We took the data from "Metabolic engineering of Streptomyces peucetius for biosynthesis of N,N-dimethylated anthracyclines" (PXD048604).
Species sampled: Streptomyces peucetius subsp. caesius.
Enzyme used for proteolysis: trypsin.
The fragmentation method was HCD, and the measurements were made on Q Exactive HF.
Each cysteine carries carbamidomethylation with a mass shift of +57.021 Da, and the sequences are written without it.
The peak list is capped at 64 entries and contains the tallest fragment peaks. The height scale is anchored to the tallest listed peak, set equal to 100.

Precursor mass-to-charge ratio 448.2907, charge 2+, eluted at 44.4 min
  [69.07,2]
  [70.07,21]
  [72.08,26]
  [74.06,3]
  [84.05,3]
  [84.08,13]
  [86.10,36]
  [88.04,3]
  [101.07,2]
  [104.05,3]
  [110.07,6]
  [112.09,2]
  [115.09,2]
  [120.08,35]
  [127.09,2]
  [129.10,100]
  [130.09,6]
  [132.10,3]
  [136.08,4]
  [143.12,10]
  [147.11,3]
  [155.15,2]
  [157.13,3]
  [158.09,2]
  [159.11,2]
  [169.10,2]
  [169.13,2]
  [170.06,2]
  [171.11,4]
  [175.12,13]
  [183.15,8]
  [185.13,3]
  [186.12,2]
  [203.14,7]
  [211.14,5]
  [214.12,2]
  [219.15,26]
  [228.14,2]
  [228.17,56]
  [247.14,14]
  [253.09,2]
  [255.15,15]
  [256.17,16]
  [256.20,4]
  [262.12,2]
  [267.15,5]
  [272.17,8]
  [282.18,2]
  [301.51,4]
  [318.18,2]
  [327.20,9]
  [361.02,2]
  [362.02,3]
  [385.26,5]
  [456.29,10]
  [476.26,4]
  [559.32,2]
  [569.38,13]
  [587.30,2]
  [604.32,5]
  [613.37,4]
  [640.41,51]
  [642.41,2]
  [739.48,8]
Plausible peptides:
1. VGVLALAPR - moderate, 80%
2. VGVALLAPR - very weak, 15%
Precursor neutral mass: 894.567 Da
Fragment matches (top candidate):
| m/z | ion |
|---|---|
| 175.12 | y1 |
| 272.17 | y2 |
| 456.29 | y4 |
| 640.41 | y6 |
| 739.48 | y7 |
| 256.17 | b3 |
| 158.09 | y1-NH3 |
| 255.15 | y2-NH3 |
| 129.10 | a2 |
| 228.17 | a3 |
| 157.13 | LA-CO internal |
| 169.10 | AP internal |
| 185.13 | LA internal |
| 282.18 | LAP internal |
| 70.07 | imm P |
| 72.08 | imm V |
| 86.10 | imm L/I |
| 112.09 | imm R-NH3 |